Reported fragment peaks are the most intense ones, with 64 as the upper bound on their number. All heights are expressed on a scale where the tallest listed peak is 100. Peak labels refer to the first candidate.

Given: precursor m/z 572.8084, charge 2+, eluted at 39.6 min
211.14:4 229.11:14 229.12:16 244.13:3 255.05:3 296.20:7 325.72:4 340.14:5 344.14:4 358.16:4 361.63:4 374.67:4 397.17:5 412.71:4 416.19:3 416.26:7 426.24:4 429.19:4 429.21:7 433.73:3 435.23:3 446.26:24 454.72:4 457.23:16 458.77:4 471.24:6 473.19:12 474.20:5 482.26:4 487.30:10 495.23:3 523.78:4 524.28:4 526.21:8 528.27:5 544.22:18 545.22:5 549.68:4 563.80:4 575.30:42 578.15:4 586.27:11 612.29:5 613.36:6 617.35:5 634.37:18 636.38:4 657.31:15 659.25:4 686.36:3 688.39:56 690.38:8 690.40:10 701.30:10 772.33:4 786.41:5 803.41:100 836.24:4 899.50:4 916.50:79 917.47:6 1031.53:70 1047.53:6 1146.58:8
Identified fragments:
m/z 229.12: b2
m/z 344.14: int. DID
m/z 358.16: int. DLE
m/z 446.26: y4
m/z 457.23: b4
m/z 471.24: int. IDLE
m/z 473.19: int. DLED
m/z 563.80: prec-H2O^2
m/z 575.30: y5
m/z 688.39: y6
m/z 803.41: y7
m/z 916.50: y8
m/z 1031.53: y9
Proposed peptide: LDIDLEDAIK
Estimated probability: 0.99
Theoretical neutral mass: 1143.6023 Da
Backbone bonds with an ion: 6 of 9
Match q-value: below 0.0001
Source protein: DnaJ-class molecular chaperone (CCNA_02860, A0A0H3CBN0)
Position in protein: 151-160
Organism: Caulobacter vibrioides

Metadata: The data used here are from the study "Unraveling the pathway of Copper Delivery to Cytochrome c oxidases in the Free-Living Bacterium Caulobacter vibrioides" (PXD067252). The sample comes from Caulobacter vibrioides NA1000. Sample details: strain: NA1000; material: whole cells. Proteolysis: trypsin. Spectra were acquired on timsTOF Pro.